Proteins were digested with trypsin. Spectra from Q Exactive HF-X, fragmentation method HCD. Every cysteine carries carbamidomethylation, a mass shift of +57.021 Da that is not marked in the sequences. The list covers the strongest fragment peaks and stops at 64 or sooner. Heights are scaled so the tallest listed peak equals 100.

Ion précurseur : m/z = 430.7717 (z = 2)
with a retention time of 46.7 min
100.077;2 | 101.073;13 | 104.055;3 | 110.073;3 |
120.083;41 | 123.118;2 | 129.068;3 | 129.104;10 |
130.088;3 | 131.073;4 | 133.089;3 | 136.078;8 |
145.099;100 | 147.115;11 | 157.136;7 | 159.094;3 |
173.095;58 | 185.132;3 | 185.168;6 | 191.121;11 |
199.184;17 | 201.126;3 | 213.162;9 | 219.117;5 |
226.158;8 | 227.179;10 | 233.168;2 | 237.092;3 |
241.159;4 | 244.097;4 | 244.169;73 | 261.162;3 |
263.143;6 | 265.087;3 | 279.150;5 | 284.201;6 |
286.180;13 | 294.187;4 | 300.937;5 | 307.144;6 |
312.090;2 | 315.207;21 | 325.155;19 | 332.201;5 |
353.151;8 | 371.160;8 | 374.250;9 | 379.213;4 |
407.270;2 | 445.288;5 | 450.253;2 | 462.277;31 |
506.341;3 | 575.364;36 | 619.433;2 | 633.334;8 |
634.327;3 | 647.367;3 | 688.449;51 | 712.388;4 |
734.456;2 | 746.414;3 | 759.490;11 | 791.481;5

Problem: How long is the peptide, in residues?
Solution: 8 residues.

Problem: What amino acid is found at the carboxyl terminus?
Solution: That is lysine (K).

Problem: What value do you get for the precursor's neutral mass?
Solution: 859.529 Da, the result of (m/z minus 1.00728) times 2.

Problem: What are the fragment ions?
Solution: {"y1 +K": 147.12, "y2 +P": 244.17, "y3 +A": 315.21, "y4 +F": 462.28, "y5 +L": 575.36, "y6 +L": 688.45, "y7 +A": 759.49, "b2 +TA": 173.10, "b3 +L": 286.18, "y1-H2O": 129.10, "y1-NH3": 130.09, "y2-H2O": 226.16, "a2": 145.10, "internal AL-CO": 157.14, "internal AL": 185.13, "internal FA-CO": 191.12, "internal LL-CO": 199.18, "internal FA": 219.12, "internal LL": 227.18, "internal LF-CO": 233.17, "internal LF": 261.16, "internal LFA": 332.20, "internal LLF": 374.25, "internal ALLF": 445.29, "imm F": 120.08}

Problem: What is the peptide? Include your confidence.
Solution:
* TALLFAPK (confidence 99%)

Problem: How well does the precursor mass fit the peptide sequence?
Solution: A theoretical m/z of 430.7656 puts the error at +14.1 ppm.